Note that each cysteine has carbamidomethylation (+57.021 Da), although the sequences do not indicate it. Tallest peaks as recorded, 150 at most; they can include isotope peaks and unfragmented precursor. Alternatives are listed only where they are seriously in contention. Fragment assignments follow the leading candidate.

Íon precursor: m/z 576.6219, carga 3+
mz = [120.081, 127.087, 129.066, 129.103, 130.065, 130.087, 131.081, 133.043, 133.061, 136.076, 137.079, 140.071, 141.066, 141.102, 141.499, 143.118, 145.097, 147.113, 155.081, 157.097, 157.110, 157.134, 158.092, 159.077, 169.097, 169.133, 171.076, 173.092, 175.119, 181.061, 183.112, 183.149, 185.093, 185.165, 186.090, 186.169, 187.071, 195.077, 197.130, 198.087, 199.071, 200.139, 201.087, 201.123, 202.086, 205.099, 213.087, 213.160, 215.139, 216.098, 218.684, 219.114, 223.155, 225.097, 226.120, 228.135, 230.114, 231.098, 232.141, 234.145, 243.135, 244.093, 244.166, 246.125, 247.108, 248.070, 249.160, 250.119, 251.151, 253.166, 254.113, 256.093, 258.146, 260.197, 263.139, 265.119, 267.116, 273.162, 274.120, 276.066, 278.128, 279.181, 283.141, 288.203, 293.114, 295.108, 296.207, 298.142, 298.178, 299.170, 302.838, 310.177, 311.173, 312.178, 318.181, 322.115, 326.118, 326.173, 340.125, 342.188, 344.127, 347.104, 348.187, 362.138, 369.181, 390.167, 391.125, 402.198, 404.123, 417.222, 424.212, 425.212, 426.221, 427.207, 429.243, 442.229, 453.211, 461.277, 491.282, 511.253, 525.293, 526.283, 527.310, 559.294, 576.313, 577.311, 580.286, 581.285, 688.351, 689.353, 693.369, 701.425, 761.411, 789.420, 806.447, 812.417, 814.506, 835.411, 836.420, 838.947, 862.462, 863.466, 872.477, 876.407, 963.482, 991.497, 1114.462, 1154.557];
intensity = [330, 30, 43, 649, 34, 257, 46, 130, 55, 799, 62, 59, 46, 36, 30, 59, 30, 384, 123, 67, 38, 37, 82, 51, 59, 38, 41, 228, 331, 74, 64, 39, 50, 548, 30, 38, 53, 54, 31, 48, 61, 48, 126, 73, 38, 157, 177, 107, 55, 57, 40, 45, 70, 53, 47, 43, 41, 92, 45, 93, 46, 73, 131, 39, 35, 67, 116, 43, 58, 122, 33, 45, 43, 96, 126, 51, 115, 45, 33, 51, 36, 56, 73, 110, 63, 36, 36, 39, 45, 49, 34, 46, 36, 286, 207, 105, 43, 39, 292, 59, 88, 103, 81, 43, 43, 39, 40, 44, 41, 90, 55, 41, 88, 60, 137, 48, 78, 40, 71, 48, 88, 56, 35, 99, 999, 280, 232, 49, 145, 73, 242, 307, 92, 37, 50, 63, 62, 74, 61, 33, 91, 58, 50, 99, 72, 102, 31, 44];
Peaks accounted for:
129.103 y1-18
130.087 y1-17
136.076 imm Y
137.079 imm Y 13C
147.113 y1
185.165 a2
186.169 a2 13C
213.160 b2
234.145 y2
344.127 int. ETM-18
348.187 y3
362.138 int. ETM
402.198 int. TGKD
461.277 y4
761.411 y7
862.462 y8
863.466 y8 13C
991.497 y9
1154.557 y10
Hits:
1) VIETMYETGKDINSK | 99%
PTMs: none; Elemental formula: C74H122N18O27S; Calculated monoisotopic mass: 1726.8448 Da; Intensity explained: 25%; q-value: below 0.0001; From protein: L-serine dehydratase (sdaB, B4ET10); Position in protein: 424-438; Species: Proteus mirabilis; Precursor neutral mass: 1726.844 Da
Looks chimeric with: DSHLPISGSIK, 2+, precursor 577.31. Ions: y2 260.197, b3 340.125, b4 453.211, y5 491.282, y8 814.506

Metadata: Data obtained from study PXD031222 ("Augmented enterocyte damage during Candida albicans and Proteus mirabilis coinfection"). The study covers Candida albicans and Proteus mirabilis HI4320. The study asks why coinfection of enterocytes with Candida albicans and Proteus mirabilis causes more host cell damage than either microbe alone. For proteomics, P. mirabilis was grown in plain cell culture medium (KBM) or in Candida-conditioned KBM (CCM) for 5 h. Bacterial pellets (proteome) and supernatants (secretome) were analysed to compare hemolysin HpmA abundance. Sample conditions: strain: HI4320; medium: KBM cell culture medium; treatment: none (unconditioned medium); time: 5 h. Protease: trypsin. Tandem mass spectra were obtained on Q Exactive HF.